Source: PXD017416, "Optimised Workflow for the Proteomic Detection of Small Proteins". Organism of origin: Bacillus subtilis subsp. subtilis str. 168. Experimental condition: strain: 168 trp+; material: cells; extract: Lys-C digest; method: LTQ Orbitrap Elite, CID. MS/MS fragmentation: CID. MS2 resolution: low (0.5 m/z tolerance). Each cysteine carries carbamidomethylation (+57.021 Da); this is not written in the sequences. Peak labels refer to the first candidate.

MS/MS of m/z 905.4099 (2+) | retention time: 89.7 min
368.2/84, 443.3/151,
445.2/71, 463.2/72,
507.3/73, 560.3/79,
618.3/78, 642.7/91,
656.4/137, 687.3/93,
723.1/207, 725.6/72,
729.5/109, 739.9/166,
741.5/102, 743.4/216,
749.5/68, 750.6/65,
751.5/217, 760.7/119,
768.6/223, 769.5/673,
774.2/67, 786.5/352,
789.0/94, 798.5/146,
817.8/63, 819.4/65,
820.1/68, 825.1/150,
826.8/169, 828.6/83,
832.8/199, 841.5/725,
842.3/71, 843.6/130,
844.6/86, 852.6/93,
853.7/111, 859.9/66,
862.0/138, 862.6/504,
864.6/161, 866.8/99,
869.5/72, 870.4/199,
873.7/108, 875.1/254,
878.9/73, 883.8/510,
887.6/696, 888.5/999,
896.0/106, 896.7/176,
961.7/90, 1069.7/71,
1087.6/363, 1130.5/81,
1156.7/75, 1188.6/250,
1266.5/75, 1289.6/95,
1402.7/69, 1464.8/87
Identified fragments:
819.4 → y7
1087.6 → y10
1188.6 → y11
1464.8 → y13
723.1 → b6
445.2 → y4-NH3
560.3 → y5-NH3
896.7 → prec-H2O 2+
Leading candidate: [Carbamyl]-NTSYITPGNLEDDAEK
Match probability: 0.40
Other possibilities: another sequence or form [0.60]
Precursor neutral mass: 1808.805 Da